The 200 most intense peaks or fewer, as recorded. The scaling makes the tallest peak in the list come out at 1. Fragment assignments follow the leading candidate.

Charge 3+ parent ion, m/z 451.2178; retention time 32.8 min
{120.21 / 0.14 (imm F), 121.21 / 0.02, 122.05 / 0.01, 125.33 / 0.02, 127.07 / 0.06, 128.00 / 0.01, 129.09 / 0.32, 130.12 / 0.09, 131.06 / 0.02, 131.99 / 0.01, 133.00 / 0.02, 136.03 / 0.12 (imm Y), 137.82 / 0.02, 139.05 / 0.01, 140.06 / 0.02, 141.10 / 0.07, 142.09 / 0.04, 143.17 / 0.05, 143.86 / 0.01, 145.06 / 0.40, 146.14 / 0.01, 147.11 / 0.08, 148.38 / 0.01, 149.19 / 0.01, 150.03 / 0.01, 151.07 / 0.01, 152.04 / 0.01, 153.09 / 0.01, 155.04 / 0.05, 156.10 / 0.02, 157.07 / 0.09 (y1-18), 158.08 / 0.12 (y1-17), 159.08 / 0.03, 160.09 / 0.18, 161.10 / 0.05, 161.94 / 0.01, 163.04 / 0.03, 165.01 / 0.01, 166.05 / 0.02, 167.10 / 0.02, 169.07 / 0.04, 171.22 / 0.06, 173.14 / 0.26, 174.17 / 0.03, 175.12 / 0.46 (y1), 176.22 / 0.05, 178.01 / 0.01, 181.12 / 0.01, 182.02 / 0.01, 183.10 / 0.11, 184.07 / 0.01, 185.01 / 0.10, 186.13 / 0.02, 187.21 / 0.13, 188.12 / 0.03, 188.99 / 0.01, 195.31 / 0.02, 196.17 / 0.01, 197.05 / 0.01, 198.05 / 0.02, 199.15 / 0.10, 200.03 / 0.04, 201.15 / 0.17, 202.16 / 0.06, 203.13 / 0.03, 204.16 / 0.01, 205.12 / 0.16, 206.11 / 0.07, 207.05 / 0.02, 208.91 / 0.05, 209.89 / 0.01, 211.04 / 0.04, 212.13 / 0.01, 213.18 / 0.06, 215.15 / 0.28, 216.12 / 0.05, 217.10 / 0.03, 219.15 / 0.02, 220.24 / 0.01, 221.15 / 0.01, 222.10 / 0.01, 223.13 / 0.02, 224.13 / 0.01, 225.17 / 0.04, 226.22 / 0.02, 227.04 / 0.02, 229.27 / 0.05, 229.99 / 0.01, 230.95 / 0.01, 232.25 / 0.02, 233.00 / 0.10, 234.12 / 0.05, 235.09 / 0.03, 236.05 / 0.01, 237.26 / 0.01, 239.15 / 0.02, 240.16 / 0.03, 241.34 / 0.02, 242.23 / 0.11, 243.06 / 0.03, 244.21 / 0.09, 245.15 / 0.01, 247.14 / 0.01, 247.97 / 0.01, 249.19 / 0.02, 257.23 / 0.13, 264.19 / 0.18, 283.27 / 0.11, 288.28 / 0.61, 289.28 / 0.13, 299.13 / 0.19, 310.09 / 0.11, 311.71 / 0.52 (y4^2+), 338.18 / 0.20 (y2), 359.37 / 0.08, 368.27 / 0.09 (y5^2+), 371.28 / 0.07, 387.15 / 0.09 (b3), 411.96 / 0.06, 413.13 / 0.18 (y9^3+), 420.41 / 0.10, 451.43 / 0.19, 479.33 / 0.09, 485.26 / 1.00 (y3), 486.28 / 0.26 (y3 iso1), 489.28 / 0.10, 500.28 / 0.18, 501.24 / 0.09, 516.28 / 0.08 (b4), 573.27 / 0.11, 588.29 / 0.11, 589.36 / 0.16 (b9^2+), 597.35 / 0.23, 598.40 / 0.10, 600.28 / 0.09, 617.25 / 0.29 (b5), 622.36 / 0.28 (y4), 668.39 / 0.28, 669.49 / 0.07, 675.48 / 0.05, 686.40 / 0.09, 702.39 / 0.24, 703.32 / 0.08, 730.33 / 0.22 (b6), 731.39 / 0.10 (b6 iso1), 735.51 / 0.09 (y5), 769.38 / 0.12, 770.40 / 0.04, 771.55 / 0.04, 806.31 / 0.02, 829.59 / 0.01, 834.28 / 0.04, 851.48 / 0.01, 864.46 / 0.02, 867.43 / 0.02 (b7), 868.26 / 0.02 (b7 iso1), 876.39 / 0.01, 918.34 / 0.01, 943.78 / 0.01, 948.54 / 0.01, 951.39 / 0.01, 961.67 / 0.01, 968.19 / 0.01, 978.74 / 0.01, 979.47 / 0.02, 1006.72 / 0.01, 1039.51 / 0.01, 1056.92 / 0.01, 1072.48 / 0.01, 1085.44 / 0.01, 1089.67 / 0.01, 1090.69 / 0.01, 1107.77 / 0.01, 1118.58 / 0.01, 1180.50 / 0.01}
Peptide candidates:
1) DDRETLHFYR | 0.99
Theoretical neutral mass: 1350.6317 Da
Precursor error: -0.1 ppm
Bond coverage: 8 of 9
Protein: Biphenyl-2,3-diol 1,2-dioxygenase (MSMEG_6036, A0R522)
Residues: 152-161
Taxon: Mycolicibacterium smegmatis
Observed mass: 1350.632 Da

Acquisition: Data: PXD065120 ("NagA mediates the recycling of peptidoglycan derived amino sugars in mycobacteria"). Organism of origin: Mycolicibacterium smegmatis. Experimental condition: material: whole cells; medium: Middlebrook 7H9; time: mid-exponential phase (OD600 0.8); genotype: wild type. For digestion, trypsin was used. MS instrument: Orbitrap Fusion. Fragment masses are of low resolution, good to about 0.5 m/z.